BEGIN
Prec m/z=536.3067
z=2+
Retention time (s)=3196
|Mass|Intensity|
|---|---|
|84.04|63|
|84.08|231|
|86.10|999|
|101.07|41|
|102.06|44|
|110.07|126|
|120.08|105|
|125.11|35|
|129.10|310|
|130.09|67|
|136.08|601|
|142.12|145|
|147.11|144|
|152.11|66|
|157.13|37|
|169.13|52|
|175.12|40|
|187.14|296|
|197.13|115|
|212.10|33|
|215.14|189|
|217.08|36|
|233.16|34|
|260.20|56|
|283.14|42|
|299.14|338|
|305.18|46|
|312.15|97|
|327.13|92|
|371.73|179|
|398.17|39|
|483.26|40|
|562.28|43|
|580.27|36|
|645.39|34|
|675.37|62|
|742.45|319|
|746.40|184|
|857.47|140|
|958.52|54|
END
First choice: LTDPNATVIK, 99%
Modified residues: none
Calculated monoisotopic mass: 1070.5972 Da
Precursor mass error: +1.6 ppm
Cleavages seen: 6 of 9
From protein: Cysteine and histidine-rich domain-containing protein 1 (NEMVEDRAFT_v1g102256, A7S2K5)
Taxon: Nematostella vectensis
Neutral mass: 1070.599 Da
Annotation: 84.08 = imm(K-NH3) | 86.10 = imm(L/I) | 129.10 = y1-H2O | 130.09 = y1-NH3 | 147.11 = y1 | 187.14 = a2 | 197.13 = b2-H2O | 212.10 = internal-PN | 215.14 = b2 | 217.08 = internal-TD | 260.20 = y2 | 283.14 = internal-PNA | 312.15 = b3-H2O | 371.73 = y7 2+ | 398.17 = internal-DPNA | 483.26 = internal-PNATV | 645.39 = y6 | 742.45 = y7 | 857.47 = y8 | 958.52 = y9

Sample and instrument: Sample origin: Nematostella vectensis. The proteins were cleaved with trypsin. Peptides were fragmented with HCD and the spectra were recorded on Q Exactive.